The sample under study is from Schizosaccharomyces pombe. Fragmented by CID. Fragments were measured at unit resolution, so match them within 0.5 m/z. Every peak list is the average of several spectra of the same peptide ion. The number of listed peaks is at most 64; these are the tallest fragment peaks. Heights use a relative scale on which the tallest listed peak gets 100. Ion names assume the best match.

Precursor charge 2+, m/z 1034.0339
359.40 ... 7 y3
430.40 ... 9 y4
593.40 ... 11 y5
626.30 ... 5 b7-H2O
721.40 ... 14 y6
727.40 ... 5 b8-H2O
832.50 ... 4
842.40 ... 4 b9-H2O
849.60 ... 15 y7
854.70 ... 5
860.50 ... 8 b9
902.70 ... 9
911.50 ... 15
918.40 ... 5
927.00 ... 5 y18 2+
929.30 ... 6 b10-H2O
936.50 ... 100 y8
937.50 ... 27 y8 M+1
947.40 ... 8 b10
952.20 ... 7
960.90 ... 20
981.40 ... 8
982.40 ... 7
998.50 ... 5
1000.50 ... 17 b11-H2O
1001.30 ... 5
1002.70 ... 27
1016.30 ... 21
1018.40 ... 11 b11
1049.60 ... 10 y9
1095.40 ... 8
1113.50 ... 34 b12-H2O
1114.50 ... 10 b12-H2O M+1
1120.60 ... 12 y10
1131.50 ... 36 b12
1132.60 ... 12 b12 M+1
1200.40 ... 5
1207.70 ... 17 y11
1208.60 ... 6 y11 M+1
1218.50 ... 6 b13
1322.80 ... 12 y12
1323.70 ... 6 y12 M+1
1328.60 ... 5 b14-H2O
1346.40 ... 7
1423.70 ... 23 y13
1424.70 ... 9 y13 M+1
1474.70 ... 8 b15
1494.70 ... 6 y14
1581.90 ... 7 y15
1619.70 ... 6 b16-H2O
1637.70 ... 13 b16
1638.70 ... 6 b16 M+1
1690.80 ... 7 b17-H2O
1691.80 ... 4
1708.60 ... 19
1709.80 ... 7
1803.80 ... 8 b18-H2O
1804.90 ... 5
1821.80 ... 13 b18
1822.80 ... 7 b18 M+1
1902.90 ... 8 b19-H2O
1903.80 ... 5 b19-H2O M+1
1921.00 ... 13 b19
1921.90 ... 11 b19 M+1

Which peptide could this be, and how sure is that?
TLAEASATDSAISQQYALVK, probability 0.99

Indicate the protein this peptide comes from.
Vacuolar protein-sorting protein bro1 (bro1, O13783), residues 520 to 539.

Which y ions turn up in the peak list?
y3, y4, y5, y6, y7, y8, y9, y10, y11, y12, y13, y14, y15 and y18.

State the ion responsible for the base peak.
That peak, m/z 936.50, is y8: the last 8 residues (SQQYALVK), charge 1+.

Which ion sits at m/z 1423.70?
Identity of m/z 1423.70: y13 - the last 13 residues (TDSAISQQYALVK), charge 1+.